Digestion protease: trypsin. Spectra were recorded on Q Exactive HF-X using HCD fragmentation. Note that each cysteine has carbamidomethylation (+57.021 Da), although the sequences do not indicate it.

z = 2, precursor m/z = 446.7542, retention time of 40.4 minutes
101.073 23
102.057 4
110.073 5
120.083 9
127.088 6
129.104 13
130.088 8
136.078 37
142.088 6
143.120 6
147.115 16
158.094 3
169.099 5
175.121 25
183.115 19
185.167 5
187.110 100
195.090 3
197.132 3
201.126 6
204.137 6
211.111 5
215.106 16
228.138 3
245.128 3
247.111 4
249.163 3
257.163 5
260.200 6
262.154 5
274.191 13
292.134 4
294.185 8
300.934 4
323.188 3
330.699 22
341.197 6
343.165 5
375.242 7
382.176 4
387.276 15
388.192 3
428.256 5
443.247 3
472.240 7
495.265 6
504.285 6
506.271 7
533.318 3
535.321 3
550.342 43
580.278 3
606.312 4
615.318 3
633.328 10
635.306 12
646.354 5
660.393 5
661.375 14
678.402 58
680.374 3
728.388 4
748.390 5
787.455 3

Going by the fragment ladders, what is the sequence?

The precursor sits at m/z 446.7542 with charge 2+, so the neutral mass is 891.494 Da.

y-ion ladder, read starting at the C-terminus, from H2O plus a proton (19.018):
y1 175.121: +156.103 = R
y2 274.191: +99.070 = V
y3 387.276: +113.085 = L/I
y4 550.342: +163.066 = Y
y5 678.402: +128.060 = Q
Intact peptide (MH+) less the final y ion: 214.10 = a gap that fits D + V (order open)

b-ion series, N-terminus onward, starting at 1.007 (a proton):
b2 215.106: +214.099 = a gap that fits D + V (order open)
b3 343.165: +128.059 = Q

From these steps alone: {214.099}QYLVR. I and L are not distinguished.

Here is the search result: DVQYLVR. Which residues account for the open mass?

214.099 Da is DV, whose residues add up to 214.095.
Peptide mass: 891.481 Da (calculated).

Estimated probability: 99%
Fragment assignments:
imm Q: 101.073
imm Y: 136.078
y1-17: 158.094
y1: 175.121
a2: 187.110
b2: 215.106
VQ internal: 228.138
y2-17: 257.163
y2: 274.191
QY internal: 292.134
b3: 343.165
y3: 387.276
y4-17: 533.318
y4: 550.342
y5-17: 661.375
y5: 678.402
Likely interfering peptide: KWQYVEEISR (3+, m/z 446.57): y2 262.154, y3 375.242, b3 443.247, y4 504.285, b4 606.312, y5 633.328